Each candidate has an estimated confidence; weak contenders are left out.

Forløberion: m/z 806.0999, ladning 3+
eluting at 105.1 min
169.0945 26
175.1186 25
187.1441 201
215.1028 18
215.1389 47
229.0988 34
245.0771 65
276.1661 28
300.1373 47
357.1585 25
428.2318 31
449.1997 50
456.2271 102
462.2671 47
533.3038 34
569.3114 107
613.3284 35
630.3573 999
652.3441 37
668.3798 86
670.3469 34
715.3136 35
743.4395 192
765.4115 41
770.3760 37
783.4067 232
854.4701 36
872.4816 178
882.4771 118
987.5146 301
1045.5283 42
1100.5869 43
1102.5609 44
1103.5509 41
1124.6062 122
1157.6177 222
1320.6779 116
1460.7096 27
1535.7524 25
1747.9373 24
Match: TIPMAGVLVDVYGLDELPASVTR
ID confidence: 99%
Alternatives: nothing close
Modified residues: none
Molecular formula: C108H178N26O34S
Theoretical neutral mass: 2415.2719 Da
Precursor mass error: +2.4 ppm
Share of listed intensity explained: 76%
Cleavages seen: 12 of 22
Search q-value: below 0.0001
From protein: Uncharacterized protein (SMACR_04028, A0A8S8ZPA9)
Position in protein: 27-49
Neutral mass: 2415.278 Da
Residues whose order the peaks leave open: T1-I2, P3-V11, S20-V21
Peak assignments:
* 175.1186 = y1+
* 187.1441 = a2+
* 215.1028 = int VD
* 215.1389 = b2+
* 229.0988 = int PM
* 245.0771 = int DE
* 276.1661 = y2+
* 300.1373 = int PMA
* 357.1585 = int PMAG
* 428.2318 = y8-NH3++
* 449.1997 = int YGLD
* 456.2271 = int PMAGV
* 462.2671 = y4+
* 533.3038 = y5+
* 569.3114 = int PMAGVL
* 613.3284 = y6-NH3+
* 630.3573 = y6+
* 652.3441 = b7-H2O+
* 743.4395 = y7+
* 854.4701 = y8-H2O+
* 872.4816 = y8+
* 987.5146 = y9+
* 1100.5869 = y10+
* 1157.6177 = y11+
* 1320.6779 = y12+

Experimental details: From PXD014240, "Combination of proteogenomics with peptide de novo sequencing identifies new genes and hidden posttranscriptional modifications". Sample species: Sordaria macrospora. The enzyme used for digestion was trypsin.